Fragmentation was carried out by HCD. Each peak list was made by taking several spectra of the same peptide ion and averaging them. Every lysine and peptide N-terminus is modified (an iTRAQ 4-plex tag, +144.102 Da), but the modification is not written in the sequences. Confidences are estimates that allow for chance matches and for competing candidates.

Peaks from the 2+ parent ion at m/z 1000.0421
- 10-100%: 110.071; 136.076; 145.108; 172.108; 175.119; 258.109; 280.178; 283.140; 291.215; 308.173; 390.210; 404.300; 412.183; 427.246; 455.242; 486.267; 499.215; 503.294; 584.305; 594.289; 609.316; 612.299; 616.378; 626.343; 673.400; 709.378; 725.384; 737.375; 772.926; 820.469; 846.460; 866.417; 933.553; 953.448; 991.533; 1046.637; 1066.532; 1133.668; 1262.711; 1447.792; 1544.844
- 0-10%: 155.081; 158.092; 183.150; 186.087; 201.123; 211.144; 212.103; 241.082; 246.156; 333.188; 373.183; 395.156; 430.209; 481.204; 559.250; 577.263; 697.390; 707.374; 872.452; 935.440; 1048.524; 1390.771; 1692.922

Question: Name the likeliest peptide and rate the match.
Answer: YFPGQESLIFGILGSAR
Conf.: high, 99%

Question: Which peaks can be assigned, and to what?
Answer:
- Imm-Y, 136.08
- cleaved tag, 145.11
- int PG, 155.08
- y1-NH3, 158.09
- y1, 175.12
- int GQ, 186.09
- int SL, 201.12
- y2, 246.16
- int QE, 258.11
- a1, 280.18
- int PGQ, 283.14
- b1, 308.17
- y3, 333.19
- y4-NH3, 373.18
- y4, 390.21
- int PGQE, 412.18
- a2, 427.25
- int FPGQ, 430.21
- b2, 455.24
- y5-NH3, 486.27
- int PGQES, 499.22
- y5, 503.29
- b4, 609.32
- int PGQESL, 612.30
- y6, 616.38
- y7, 673.40
- a5, 709.38
- b5, 737.38
- y15^2, 772.93
- y8, 820.47
- y16^2, 846.46
- b6, 866.42
- y9, 933.55
- b7-H2O, 935.44
- b7, 953.45
- precursor-NH3^2, 991.53
- y10, 1046.64
- b8-H2O, 1048.52
- b8, 1066.53
- y11, 1133.67
- y12, 1262.71
- y13, 1390.77
- y14, 1447.79
- y15, 1544.84

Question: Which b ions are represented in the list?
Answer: b1, b2, b4, b5, b6, b7 and b8.

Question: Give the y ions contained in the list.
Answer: y1, y2, y3, y4, y5, y6, y7, y8, y9, y10, y11, y12, y13, y14, y15 and y16.

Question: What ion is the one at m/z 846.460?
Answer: Ion: y16^2. m/z: 846.460. Corresponds to the last 16 residues (FPGQESLIFGILGSAR), charge 2+.